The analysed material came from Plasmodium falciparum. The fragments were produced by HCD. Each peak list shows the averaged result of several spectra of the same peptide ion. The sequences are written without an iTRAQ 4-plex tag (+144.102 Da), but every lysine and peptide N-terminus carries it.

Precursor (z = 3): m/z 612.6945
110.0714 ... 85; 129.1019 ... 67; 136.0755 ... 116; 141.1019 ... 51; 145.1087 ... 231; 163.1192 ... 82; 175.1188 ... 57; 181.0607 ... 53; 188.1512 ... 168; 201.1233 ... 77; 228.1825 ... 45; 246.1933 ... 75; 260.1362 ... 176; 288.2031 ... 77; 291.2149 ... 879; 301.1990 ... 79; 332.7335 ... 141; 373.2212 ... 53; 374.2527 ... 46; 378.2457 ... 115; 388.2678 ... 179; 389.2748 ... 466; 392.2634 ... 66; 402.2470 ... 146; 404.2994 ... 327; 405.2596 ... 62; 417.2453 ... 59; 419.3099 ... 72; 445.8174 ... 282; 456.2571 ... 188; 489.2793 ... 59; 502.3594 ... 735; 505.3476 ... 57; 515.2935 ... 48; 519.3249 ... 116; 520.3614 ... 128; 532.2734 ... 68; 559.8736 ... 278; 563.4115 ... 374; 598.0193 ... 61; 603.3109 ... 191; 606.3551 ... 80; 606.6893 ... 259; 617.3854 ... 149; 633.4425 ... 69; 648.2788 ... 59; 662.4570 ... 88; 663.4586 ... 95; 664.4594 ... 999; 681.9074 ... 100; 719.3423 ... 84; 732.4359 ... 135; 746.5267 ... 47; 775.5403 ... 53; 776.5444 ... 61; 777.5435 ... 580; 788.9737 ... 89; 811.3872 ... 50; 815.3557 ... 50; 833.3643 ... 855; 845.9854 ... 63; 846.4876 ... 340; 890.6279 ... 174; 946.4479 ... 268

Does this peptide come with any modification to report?
None to report.

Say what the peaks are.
[(145.1087, "whole tag"), (260.1362, "b1"), (291.2149, "y1"), (332.7335, "y3++"), (373.2212, "b2"), (374.2527, "int(TK)"), (389.2748, "y4++"), (445.8174, "y5++"), (456.2571, "b3-H2O"), (502.3594, "y6++"), (559.8736, "y7++"), (563.4115, "y2"), (603.3109, "b4"), (606.6893, "parent-H2O+++"), (617.3854, "y8++"), (664.4594, "y3"), (681.9074, "y9++"), (732.4359, "y10++"), (777.5435, "y4"), (788.9737, "y11++"), (815.3557, "b6-H2O"), (833.3643, "b6"), (890.6279, "y5"), (946.4479, "b7")]

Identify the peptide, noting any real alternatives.
DLTEDDLLITKK 0.99

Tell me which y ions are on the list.
y1, y2, y3, y4, y5, y6, y7, y8, y9, y10 and y11.

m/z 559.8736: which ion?
The ion y7++ accounts for m/z 559.8736: the last 7 residues (DLLITKK), charge 2+.

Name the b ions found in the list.
b1, b2, b4, b6 and b7.